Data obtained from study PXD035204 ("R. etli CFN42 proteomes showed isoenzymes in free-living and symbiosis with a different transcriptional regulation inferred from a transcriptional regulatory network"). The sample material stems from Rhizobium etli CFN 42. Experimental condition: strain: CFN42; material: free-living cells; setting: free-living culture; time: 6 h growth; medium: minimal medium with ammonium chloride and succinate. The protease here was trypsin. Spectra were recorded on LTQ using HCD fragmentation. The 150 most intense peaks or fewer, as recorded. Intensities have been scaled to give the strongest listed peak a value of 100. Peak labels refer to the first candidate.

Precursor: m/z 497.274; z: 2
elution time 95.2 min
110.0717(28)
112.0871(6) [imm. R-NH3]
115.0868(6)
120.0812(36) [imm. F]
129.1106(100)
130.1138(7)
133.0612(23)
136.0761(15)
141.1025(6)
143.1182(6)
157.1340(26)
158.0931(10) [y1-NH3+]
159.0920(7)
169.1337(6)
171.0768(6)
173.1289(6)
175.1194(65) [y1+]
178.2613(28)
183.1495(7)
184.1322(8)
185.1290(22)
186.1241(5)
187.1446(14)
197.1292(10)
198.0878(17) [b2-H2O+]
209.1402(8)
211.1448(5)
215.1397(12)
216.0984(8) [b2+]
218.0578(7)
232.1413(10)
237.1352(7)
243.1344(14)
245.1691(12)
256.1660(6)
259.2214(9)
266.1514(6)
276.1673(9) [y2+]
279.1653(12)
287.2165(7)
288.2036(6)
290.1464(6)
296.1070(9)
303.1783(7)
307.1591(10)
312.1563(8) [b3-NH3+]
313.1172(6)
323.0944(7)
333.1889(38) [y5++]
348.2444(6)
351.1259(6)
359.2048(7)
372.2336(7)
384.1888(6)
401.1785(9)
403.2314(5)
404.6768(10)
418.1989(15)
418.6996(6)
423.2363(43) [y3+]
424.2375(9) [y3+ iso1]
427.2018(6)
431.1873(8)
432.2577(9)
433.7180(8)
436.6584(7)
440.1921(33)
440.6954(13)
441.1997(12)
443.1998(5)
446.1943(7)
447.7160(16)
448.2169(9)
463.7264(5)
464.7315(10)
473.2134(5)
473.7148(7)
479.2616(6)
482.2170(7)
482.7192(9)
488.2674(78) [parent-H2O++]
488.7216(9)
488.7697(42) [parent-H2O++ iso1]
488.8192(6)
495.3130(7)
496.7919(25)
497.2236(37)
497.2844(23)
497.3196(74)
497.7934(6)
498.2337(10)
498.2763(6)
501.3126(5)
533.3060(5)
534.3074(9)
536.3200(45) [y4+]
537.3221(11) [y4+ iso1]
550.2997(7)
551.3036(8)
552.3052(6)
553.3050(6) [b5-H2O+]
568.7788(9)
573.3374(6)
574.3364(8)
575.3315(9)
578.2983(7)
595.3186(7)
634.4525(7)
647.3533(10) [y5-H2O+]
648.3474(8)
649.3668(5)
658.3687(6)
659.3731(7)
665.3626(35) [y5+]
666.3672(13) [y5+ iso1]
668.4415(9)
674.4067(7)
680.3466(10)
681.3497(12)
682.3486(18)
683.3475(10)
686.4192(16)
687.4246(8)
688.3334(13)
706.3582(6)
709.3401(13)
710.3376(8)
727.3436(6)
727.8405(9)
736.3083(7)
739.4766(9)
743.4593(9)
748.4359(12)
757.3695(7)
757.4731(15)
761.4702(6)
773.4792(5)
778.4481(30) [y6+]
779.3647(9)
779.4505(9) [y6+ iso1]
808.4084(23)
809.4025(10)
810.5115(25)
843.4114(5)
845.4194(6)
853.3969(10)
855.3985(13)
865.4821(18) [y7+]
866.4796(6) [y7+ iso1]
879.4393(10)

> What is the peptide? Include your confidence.
QSLEIFTR (confidence 99%)

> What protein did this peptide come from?
histidine kinase (RHE_CH00624, Q2KCJ6), residues 138 to 145.